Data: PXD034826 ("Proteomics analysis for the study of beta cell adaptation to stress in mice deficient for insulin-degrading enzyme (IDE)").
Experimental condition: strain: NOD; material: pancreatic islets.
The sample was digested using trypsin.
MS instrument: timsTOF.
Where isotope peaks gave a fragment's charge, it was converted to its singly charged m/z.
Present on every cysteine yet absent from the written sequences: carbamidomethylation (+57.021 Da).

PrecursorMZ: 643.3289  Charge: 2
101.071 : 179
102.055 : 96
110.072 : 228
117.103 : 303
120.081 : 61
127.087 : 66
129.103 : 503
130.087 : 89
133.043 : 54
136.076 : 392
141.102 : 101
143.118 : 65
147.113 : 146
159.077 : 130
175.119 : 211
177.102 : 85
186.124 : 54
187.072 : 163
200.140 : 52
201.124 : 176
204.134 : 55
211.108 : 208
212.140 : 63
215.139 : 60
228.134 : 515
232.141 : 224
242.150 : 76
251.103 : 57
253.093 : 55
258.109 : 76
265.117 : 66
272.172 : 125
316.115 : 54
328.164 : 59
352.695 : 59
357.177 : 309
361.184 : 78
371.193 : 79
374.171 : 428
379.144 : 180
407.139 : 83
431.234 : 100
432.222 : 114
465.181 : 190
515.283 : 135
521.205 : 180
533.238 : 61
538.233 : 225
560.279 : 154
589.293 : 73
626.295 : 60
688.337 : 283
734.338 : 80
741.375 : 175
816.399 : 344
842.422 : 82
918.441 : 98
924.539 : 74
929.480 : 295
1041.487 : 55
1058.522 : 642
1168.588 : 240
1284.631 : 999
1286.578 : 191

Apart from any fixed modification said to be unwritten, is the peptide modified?
No reportable modification.

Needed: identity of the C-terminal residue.
That is arginine (R).

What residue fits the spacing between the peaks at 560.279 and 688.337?
Taking the difference yields 128.058, in agreement with glutamine (Q), residue mass 128.059.

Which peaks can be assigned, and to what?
[(175.119, "y1"), (232.141, "y2"), (361.184, "y3"), (432.222, "y4"), (560.279, "y5"), (688.337, "y6"), (816.399, "y7"), (929.480, "y8"), (1058.522, "y9"), (228.134, "b2"), (357.177, "b3"), (1041.487, "y9-NH3"), (211.108, "b2-NH3"), (200.140, "a2"), (258.109, "int. AEG"), (328.164, "int. QQA"), (371.193, "int. QEL"), (101.071, "Q immonium"), (102.055, "E immonium")]

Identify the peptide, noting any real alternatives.
VQELQQQAEGR, 0.99

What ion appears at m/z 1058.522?
What appears at m/z 1058.522 is y9, namely the last 9 residues (ELQQQAEGR), charge 1+.